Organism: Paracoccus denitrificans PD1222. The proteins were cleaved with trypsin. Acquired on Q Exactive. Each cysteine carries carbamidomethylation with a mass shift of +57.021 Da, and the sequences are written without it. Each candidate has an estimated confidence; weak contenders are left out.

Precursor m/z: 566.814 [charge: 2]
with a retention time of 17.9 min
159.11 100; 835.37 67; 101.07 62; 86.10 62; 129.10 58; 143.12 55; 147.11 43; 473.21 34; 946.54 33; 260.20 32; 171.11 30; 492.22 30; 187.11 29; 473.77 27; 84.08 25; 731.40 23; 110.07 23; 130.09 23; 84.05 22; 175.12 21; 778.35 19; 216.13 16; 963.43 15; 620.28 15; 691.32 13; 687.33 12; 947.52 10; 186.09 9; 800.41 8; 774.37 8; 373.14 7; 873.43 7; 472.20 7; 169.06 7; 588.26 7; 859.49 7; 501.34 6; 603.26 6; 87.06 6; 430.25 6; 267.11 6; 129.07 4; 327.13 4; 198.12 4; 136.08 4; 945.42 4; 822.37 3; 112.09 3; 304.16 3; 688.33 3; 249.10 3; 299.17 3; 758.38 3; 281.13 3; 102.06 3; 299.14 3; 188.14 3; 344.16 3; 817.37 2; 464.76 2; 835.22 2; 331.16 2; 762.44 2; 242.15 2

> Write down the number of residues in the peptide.
Length: 11 residues.

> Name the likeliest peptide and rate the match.
SVSKDDAAVLK
Probability correct: 99%

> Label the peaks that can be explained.
immonium K-NH3 (84.08), immonium L/I (86.10), y1-H2O (129.10), y1-NH3 (130.09), y1 (147.11), a2 (159.11), b2 (187.11), AAV internal (242.15), y2 (260.20), DDAA internal (373.14), y8++ (430.25), y9-H2O++ (464.76), y9++ (473.77), y5 (501.34), y7 (731.40), b8 (774.37), y8 (859.49), b9 (873.43)
Likely interfering peptide: GLQGSAQGMER [z=2] - b2 (171.11), y1 (175.12), b3 (299.17), y2 (304.16), y4 (492.22), y5 (620.28), y6 (691.32), y7 (778.35), y8 (835.37), y9 (963.43)